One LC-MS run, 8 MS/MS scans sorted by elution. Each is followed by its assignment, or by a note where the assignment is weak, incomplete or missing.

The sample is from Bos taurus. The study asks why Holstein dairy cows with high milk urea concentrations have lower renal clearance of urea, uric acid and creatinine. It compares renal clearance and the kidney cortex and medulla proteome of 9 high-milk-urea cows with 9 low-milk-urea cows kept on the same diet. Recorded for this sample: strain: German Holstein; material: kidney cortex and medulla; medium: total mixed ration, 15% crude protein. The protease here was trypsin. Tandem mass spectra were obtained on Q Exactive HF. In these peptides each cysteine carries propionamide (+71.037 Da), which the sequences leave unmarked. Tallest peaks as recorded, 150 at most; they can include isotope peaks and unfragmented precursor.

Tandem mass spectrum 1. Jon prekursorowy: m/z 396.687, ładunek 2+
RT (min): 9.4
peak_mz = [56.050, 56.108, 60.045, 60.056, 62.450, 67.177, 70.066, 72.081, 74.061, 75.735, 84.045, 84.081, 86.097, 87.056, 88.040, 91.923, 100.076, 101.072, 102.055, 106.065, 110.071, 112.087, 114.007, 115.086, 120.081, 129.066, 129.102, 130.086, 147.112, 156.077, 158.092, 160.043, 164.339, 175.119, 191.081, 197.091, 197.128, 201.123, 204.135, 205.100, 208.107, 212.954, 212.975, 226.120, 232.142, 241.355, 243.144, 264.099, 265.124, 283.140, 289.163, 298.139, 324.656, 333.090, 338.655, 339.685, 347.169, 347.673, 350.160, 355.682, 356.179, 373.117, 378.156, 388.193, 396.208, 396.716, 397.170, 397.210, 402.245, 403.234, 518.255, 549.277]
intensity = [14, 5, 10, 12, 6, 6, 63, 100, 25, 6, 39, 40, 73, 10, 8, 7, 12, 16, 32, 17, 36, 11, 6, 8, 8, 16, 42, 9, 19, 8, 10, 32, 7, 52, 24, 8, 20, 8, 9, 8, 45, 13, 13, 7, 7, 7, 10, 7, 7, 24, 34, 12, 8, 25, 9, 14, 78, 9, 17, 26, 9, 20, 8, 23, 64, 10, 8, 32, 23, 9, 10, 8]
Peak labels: 70.07 imm(P), 84.05 imm(Q-NH3), 88.04 imm(D), 101.07 a1, 112.09 imm(R-NH3), 158.09 y1-NH3, 175.12 y1, 208.11 b2-H2O, 226.12 b2, 232.14 y2, 283.14 b3, 347.17 y3
Peptide call: QPGYDGR (prob. 30%)

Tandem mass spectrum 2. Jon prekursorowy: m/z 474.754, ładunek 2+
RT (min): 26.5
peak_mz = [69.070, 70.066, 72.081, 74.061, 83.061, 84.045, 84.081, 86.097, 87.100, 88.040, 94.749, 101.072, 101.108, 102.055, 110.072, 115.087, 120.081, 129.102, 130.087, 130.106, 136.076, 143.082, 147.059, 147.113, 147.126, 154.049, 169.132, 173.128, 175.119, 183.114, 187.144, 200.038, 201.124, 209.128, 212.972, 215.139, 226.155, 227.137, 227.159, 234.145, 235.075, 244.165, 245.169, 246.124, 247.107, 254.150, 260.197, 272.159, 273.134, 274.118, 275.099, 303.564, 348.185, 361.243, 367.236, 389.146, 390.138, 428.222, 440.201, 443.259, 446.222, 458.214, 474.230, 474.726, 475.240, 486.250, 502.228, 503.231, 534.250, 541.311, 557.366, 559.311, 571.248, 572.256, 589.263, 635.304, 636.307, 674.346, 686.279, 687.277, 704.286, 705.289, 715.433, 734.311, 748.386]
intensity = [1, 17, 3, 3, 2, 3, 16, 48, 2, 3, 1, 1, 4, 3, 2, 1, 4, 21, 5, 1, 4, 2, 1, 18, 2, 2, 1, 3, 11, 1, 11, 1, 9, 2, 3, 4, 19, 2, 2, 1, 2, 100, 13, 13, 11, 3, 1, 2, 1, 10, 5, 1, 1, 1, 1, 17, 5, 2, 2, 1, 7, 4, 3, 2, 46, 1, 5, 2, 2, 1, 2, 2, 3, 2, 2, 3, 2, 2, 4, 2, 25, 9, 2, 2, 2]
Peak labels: no ion series assigned
Peptide call: unassigned

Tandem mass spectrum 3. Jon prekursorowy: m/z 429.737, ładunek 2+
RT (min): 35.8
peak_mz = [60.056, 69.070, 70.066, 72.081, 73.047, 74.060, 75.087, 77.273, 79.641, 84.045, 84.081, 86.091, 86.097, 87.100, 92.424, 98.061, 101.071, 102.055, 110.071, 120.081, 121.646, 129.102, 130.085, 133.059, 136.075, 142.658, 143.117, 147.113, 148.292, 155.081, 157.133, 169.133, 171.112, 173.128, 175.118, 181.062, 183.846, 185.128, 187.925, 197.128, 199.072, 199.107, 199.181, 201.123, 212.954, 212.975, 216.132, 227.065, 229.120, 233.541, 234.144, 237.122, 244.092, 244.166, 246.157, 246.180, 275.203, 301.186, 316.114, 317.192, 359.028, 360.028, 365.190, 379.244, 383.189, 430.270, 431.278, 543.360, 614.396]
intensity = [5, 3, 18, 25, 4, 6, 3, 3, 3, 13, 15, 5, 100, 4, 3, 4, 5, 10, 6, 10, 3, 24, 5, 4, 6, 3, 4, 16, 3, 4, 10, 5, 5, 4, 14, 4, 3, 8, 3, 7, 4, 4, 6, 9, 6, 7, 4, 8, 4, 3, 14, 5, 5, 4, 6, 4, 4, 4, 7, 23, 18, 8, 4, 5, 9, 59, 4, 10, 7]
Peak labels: 84.05 imm(E-H2O), 86.10 imm(L/I), 87.10 imm(L/I) iso1, 102.06 a1, 175.12 y1, 227.07 b2-H2O, 246.16 y2, 316.11 b3, 317.19 y3, 543.36 y5, 614.40 y6
Peptide call: EDALLAAR (prob. 75%)

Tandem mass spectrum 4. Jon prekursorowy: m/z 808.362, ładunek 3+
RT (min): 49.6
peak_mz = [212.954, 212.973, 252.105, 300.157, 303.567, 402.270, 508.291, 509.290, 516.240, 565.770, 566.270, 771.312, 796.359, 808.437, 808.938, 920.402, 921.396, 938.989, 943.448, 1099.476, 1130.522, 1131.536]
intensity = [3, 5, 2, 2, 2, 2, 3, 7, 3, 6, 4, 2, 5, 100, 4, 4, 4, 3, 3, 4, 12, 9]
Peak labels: no ion series assigned
Peptide call: no reliable match

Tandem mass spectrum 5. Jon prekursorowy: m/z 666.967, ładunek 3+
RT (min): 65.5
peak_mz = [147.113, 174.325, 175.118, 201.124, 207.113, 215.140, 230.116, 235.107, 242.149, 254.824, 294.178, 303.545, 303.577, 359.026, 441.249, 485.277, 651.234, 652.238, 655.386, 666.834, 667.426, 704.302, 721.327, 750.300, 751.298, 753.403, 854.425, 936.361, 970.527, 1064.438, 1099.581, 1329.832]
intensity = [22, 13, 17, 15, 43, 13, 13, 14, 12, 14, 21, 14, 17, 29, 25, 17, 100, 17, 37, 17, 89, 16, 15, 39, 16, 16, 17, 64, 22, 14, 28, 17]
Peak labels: no ion series assigned
Peptide call: not identified

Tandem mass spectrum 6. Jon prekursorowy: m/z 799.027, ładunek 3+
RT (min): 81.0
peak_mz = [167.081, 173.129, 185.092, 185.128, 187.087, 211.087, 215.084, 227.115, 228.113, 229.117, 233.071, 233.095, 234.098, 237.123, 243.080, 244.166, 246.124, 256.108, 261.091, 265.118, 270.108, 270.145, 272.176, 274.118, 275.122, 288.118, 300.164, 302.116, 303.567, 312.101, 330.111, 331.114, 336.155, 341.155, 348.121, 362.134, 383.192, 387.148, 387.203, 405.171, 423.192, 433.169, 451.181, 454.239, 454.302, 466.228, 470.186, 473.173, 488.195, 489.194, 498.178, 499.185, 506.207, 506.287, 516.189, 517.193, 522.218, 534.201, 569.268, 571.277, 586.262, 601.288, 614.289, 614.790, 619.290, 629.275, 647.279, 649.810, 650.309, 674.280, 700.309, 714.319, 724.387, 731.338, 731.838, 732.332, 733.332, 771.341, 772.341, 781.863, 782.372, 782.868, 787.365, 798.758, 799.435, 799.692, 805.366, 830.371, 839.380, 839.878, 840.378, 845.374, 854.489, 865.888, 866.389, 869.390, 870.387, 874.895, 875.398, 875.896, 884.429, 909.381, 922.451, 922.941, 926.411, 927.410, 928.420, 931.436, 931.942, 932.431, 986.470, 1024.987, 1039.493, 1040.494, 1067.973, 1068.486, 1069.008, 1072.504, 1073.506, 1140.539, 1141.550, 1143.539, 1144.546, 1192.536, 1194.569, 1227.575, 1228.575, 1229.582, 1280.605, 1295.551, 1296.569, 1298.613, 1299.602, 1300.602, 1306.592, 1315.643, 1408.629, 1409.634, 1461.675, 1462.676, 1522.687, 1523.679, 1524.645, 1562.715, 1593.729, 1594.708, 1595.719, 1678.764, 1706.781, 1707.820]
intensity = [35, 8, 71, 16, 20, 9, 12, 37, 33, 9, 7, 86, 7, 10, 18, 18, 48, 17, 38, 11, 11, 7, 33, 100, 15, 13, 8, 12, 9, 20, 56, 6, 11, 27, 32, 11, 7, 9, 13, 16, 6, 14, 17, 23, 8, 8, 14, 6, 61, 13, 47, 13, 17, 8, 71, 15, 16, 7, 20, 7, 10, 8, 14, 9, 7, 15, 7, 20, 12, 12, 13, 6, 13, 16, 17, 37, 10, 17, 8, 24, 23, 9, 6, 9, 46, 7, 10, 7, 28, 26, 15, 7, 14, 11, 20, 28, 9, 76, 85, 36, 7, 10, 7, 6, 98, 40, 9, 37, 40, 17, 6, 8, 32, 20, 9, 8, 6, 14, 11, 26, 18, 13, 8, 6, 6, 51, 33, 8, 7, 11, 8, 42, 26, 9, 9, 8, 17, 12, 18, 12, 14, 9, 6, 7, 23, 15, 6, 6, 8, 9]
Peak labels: no ion series assigned
Peptide call: none found

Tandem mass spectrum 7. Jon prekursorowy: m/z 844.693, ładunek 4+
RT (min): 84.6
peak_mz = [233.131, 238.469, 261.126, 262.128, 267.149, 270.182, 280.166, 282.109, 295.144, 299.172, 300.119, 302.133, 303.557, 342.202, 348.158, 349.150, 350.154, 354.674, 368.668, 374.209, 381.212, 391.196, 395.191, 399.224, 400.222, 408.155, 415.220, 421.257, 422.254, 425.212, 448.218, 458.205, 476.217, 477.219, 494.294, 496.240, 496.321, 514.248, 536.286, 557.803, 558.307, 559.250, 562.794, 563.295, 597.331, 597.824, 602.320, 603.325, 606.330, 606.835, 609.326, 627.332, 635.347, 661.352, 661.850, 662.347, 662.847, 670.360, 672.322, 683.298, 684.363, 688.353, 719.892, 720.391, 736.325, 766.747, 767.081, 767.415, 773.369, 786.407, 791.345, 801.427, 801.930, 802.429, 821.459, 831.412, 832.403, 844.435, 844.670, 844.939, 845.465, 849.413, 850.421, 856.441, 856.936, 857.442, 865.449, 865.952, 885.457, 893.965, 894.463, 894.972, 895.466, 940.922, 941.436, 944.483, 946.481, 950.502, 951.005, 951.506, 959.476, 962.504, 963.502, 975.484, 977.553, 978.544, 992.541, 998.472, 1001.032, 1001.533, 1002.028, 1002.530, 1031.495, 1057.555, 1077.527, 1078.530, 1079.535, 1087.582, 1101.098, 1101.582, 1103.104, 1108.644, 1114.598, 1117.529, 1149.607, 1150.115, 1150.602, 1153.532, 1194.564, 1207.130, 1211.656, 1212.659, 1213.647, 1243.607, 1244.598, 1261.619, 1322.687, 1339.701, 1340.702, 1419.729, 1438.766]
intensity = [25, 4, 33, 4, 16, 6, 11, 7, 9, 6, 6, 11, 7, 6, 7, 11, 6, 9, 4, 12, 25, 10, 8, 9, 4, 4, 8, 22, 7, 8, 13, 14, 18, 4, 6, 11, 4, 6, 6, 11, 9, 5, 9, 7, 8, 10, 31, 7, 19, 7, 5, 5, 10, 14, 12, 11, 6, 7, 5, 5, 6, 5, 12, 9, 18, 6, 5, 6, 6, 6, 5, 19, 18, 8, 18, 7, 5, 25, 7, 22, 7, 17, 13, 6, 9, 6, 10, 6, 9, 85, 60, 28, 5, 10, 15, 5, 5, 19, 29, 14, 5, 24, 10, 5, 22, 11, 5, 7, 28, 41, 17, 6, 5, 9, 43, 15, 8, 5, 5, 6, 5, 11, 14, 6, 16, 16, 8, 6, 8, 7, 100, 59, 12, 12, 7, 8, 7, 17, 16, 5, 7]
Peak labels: no ion series assigned
Peptide call: no peptide assigned

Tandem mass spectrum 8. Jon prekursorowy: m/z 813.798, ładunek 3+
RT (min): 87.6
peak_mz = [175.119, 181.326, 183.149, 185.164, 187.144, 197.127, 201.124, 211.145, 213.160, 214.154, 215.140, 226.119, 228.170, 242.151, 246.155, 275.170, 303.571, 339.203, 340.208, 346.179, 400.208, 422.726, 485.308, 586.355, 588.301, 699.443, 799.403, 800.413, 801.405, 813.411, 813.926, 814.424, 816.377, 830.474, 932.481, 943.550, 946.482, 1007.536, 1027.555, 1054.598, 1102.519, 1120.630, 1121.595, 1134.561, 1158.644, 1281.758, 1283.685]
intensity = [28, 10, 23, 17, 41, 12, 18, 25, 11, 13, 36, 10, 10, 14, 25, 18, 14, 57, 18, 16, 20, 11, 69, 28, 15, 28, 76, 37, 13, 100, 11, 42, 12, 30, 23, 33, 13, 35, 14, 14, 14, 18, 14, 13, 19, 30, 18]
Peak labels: 275.17 y2, 339.20 int. PIQ, 340.21 int. PIQ iso1, 346.18 b3-H2O, 485.31 y4, 586.36 y5, 699.44 y6, 830.47 y7, 932.48 b9, 943.55 y8, 1027.56 b10-H2O, 1054.60 y9-NH3, 1158.64 b11, 1281.76 y11
Peptide call: YSLPTSPSVILPIQIMLTPLQK (prob. 90%)
Cleavages seen: 8 of 21